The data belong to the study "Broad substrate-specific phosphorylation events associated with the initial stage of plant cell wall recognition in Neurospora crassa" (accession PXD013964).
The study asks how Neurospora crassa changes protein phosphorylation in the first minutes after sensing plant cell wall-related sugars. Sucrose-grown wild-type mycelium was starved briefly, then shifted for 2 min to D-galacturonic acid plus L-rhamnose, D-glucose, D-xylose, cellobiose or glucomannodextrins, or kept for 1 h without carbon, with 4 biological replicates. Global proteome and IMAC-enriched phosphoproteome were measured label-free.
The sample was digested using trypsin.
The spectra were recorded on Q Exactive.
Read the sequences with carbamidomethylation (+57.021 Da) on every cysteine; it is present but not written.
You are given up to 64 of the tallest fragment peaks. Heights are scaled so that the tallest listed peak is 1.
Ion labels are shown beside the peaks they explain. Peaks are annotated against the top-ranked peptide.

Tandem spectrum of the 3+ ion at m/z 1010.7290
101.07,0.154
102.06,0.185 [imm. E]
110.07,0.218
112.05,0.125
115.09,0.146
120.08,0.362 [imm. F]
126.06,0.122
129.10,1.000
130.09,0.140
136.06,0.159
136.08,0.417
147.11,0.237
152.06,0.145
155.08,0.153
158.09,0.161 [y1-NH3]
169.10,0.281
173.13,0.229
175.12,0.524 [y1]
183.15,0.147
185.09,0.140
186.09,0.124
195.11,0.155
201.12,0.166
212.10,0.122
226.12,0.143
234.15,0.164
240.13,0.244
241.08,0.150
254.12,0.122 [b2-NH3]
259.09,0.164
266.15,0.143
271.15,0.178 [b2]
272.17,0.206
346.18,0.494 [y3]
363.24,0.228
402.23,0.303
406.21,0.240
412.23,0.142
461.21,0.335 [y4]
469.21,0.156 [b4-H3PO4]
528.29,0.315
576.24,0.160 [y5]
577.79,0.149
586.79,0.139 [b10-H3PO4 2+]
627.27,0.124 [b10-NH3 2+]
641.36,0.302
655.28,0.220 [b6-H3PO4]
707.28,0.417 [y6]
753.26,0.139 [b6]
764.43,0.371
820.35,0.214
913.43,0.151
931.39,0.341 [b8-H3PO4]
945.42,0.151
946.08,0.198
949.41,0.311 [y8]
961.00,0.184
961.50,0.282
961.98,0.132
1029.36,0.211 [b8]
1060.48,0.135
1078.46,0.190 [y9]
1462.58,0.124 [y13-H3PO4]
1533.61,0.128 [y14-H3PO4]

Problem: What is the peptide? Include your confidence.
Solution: NRS[Phospho]EADFEKLEAES[Phospho]GEEEIMDDNGR (confidence 99%)

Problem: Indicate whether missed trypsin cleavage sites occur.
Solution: 2 in total, after R2 and K9.